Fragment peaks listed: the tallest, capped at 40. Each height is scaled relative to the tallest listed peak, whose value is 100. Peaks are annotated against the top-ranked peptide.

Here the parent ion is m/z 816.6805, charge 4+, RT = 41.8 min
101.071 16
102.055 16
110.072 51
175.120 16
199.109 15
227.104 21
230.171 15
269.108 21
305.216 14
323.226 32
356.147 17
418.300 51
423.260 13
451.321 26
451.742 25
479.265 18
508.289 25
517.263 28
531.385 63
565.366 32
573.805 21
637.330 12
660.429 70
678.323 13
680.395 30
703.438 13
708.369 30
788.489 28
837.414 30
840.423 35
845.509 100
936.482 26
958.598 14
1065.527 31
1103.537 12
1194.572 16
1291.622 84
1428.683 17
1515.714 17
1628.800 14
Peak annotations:
175.120	y(1)
508.289	y(4)
637.330	y(5)
708.369	y(6)
837.414	y(7)
936.482	y(8)
1065.527	y(9)
1194.572	y(10)
1291.622	y(11)
1428.683	y(12)
1515.714	y(13)
1628.800	y(14)
418.300	b(1)
531.385	b(2)
660.429	b(3)
788.489	b(4)
845.509	b(5)
958.598	b(6)
199.109	internal PE-CO
227.104	internal PE
356.147	internal PEE
101.071	imm(Q)
102.055	imm(E)
110.072	imm(H)
305.216	intact tag
Top hit: [TMTpro]-LLEQGITGPEGHVLSHPEEVEAEAVYR
Confidence: confident, 99%
PTMs: a TMTpro tag on the N-terminus
Molecular formula: C138[13C]7H228N36[15N]2O47
Mass error: +4.1 ppm
Share of listed intensity explained: 70%
Bond coverage: 18 of 26
Protein's organism: Mus musculus
Precursor neutral mass: 3262.693 Da
Residues the ladder does not order: T7-V13, A24-Y26

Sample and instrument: Origin (species): Mus musculus. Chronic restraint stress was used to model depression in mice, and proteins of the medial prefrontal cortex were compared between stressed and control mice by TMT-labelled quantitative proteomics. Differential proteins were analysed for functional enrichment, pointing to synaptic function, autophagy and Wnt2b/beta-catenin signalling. Conditions of this sample: material: medial prefrontal cortex. The digest was prepared with trypsin. These spectra were measured on Orbitrap Fusion Lumos.